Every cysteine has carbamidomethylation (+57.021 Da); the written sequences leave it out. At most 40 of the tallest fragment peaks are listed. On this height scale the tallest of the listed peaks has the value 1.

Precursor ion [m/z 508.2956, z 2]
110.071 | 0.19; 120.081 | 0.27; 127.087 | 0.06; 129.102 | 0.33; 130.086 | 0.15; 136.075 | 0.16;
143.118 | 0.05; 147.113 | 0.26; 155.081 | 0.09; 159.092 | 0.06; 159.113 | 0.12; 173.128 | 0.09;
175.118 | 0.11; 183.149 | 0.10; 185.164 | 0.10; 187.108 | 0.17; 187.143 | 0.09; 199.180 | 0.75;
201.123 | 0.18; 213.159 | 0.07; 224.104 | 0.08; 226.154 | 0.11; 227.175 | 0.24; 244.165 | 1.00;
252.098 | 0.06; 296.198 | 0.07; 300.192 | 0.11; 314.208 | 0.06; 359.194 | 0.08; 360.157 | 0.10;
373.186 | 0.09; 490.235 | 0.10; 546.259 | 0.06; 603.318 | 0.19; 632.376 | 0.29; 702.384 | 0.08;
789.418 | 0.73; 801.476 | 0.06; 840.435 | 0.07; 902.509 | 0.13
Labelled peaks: y1-H2O 129.102, y1-NH3 130.086, y1 147.113, SV-CO internal 159.113, LS-CO internal 173.128, VL-CO internal 185.164, SV internal 187.108, a2 199.180, LS internal 201.123, VL internal 213.159, y2-H2O 226.154, b2 227.175, y2 244.165, b3-H2O 296.198, LSV internal 300.192, b3 314.208, y3 359.194, LMD internal 360.157, y4 490.235, y5 603.318, y6 702.384, y7 789.418, y8 902.509
Rank 1: LLSVLMDPK
Confidence: very strong
Precursor error: -1.7 ppm; Share of listed intensity explained: 73%; Neutral mass: 1014.577 Da; Stretches of unproven order: none

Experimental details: Organisms in this study: Homo sapiens and Mus musculus. Sample conditions: strain: C57BL/6; material: cerebellum; genotype: Sacs knockout; extract: whole tissue lysate (8 M urea); method: Orbitrap Exploris 480. The protein sample was treated with trypsin for digestion. The technique used to fragment the peptides was HCD.